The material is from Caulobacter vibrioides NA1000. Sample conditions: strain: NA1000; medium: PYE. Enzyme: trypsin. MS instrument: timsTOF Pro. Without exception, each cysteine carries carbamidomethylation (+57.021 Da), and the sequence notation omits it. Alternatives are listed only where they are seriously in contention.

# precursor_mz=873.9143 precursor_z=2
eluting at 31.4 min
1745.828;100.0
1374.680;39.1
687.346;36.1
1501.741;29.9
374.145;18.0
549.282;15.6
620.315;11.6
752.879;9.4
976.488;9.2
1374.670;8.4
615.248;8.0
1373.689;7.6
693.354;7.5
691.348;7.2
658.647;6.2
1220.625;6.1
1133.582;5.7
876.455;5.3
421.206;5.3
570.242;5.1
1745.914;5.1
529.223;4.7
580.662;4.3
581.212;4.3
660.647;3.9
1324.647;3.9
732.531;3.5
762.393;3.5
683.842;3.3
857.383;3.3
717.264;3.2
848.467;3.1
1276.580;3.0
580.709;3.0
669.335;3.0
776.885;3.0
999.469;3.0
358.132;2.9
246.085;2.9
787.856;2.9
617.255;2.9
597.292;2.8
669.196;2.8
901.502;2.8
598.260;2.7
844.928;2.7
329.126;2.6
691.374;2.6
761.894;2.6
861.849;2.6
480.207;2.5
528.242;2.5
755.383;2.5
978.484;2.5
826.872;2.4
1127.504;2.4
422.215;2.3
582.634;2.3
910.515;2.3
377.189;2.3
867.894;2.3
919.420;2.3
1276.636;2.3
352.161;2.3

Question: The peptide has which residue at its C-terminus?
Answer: Arginine (R)

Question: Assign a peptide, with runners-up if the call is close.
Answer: MNQPGSGVDVAAATAAMR
Estimated confidence: 99%

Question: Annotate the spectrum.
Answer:
374.145 → b3
377.189 → y3
549.282 → y5
615.248 → b6
620.315 → y6
687.346 → y15++
691.348 → y7
762.393 → y8
976.488 → y10
1127.504 → b12
1276.636 → y14
1373.689 → y15
1501.741 → y16

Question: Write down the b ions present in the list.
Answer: b3, b6 and b12.

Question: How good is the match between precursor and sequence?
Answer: The calculated m/z is 873.9167, so the error is -2.8 ppm.

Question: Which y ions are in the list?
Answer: y3, y5, y6, y7, y8, y10, y14, y15 and y16.

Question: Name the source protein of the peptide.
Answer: Conserved hypothetical membrane protein (CCNA_00751, A0A0H3C6I9), residues 189 to 206.